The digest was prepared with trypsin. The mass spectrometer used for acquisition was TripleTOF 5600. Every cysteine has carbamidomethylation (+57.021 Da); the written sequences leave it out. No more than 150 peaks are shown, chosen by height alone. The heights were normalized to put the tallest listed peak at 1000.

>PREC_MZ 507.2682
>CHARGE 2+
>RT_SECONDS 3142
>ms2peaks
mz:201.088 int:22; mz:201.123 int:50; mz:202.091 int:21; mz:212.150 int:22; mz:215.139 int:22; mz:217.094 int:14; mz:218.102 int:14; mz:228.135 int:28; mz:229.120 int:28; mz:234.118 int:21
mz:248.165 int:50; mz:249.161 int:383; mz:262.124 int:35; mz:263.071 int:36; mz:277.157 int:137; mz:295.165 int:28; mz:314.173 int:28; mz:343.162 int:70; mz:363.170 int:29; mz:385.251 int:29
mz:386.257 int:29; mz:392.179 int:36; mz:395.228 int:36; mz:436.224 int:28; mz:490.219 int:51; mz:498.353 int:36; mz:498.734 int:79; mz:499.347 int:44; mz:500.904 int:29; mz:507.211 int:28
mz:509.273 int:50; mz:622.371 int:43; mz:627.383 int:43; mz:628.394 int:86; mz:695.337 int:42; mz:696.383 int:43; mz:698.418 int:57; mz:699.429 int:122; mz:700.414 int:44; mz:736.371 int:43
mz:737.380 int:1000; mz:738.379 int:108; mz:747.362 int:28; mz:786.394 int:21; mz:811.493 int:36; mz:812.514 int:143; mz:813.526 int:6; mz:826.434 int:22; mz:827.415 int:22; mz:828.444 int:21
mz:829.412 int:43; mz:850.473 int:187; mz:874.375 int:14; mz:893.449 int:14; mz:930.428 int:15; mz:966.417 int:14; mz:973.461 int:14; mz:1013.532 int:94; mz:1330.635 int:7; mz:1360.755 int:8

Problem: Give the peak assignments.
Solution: 395.228 y3, 509.273 y4, 737.380 y6, 850.473 y7, 277.157 b2, 392.179 b3, 249.161 a2, 1013.532 parent, 201.123 int ID-CO, 228.135 int IN, 229.120 int ID, 343.162 int DIN, 738.379 y6 isotope

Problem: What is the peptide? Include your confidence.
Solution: YIDINFTK
Confidence in the match: 95%